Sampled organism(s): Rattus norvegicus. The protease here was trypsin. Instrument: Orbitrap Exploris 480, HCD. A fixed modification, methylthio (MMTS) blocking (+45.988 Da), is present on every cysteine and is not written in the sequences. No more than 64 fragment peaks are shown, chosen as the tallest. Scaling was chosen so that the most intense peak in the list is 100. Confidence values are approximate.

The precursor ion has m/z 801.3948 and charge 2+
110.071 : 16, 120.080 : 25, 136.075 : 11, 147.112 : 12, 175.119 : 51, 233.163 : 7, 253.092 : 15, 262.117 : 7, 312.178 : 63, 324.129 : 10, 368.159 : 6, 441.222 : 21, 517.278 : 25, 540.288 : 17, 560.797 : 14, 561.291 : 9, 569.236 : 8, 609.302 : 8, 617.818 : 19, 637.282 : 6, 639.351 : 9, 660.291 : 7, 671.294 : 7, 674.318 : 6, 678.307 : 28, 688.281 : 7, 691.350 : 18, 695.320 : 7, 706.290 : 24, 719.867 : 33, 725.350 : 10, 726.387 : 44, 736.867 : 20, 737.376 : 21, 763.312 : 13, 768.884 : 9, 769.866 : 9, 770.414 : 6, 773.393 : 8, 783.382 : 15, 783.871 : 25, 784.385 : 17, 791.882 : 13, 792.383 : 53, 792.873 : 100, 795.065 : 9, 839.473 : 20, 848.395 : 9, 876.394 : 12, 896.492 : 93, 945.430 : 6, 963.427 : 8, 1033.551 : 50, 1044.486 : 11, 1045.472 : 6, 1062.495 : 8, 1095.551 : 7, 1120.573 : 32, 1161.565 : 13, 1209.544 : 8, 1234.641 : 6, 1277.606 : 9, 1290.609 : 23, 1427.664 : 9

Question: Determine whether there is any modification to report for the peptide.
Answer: None to report.

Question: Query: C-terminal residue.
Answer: Arginine [R].

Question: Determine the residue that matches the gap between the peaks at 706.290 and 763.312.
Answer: The two peaks differ by 57.022; this matches glycine (G), residue mass 57.021.

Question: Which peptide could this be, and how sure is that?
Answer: YGFNSHGLSVVEHR
Confidence in the match: 99%
Close rivals: none in contention

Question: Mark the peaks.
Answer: 110.071 = imm(H) | 120.080 = imm(F) | 136.075 = imm(Y) | 175.119 = y1+ | 262.117 = FN internal | 312.178 = y2+ | 368.159 = b3+ | 441.222 = y3+ | 517.278 = y9++ | 540.288 = y4+ | 560.797 = y10++ | 569.236 = b5+ | 609.302 = y11-NH3++ | 617.818 = y11++ | 639.351 = y5+ | 688.281 = b6-H2O+ | 691.350 = y12++ | 706.290 = b6+ | 719.867 = y13++ | 726.387 = y6+ | 763.312 = b7+ | 792.383 = p-H2O++ | 792.873 = p-NH3++ | 839.473 = y7+ | 876.394 = b8+ | 896.492 = y8+ | 945.430 = b9-H2O+ | 963.427 = b9+ | 1033.551 = y9+ | 1044.486 = b10-H2O+ | 1045.472 = b10-NH3+ | 1062.495 = b10+ | 1120.573 = y10+ | 1161.565 = b11+ | 1234.641 = y11+ | 1290.609 = b12+ | 1427.664 = b13+